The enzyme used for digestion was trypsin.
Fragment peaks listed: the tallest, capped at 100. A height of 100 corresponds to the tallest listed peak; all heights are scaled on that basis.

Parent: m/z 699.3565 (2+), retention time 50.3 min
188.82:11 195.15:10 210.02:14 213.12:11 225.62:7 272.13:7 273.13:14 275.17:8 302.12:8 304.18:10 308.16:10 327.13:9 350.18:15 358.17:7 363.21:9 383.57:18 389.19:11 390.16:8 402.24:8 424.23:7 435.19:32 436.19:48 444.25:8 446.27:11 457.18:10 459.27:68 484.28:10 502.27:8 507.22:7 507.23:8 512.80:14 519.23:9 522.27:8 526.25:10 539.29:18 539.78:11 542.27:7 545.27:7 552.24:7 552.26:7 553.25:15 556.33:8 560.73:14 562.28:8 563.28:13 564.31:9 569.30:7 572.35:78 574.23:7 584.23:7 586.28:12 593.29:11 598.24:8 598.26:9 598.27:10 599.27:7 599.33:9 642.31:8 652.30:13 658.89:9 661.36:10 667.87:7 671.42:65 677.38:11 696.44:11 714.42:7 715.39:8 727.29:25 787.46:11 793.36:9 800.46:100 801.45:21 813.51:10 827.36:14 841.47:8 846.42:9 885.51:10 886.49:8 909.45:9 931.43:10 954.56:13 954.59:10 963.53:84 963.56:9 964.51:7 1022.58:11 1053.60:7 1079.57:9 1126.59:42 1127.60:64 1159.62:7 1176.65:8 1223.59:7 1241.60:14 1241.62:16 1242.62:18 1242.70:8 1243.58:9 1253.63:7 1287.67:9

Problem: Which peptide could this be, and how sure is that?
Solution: [Carbamidomethyl]-VDYYEVLGVQR
P(correct): 90%

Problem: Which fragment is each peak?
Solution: y3 = 402.24; b3 = 435.19; y4 = 459.27; y5 = 572.35; b4 = 598.24; y6 = 671.42; b5 = 727.29; y7 = 800.46; y8 = 963.53; y9 = 1126.59; b10 = 1223.59; y10 = 1241.62; y10 isotope = 1242.62

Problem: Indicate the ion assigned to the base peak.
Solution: m/z 800.46 is due to y7, that is, the last 7 residues (EVLGVQR), charge 1+.

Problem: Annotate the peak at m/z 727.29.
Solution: m/z 727.29 is b5: the first 5 residues (VDYYE), charge 1+.

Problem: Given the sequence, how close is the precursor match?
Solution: The mass error is -0.2 ppm, as the calculated m/z is 699.3566.